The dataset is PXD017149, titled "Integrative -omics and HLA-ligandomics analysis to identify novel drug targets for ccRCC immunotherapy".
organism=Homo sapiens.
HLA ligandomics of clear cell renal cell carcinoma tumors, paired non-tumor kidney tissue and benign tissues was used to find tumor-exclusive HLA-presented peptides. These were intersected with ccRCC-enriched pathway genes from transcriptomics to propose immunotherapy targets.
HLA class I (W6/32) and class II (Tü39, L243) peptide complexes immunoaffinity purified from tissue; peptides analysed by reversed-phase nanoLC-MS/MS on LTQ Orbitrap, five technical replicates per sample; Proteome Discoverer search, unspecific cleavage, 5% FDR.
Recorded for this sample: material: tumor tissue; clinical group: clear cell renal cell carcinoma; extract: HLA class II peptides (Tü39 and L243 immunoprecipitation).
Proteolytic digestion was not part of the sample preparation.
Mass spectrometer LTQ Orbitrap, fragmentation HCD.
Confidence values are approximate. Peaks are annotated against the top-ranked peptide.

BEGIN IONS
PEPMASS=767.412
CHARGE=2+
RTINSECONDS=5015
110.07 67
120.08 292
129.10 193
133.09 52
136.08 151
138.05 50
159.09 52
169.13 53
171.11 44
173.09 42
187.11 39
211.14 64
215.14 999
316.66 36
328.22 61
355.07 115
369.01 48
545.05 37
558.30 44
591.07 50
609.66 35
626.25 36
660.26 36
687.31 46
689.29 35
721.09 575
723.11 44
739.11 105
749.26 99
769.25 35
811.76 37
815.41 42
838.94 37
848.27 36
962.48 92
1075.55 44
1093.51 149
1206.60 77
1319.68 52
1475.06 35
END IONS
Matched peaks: imm F (120.08); LP internal (211.14); y2 (215.14); y3 (328.22); b5 (558.30); b7 (815.41); b8 (962.48); b9 (1093.51); b10 (1206.60); b11 (1319.68)
Top candidate: NKLAMQEFMILPV (confident)
Mods: none
Formula: C70H116N16O18S2
Theoretical neutral mass: 1532.8095 Da
Bonds covered: 6 of 12
Order not shown by the fragments: N1-M5, Q6-E7, P12-V13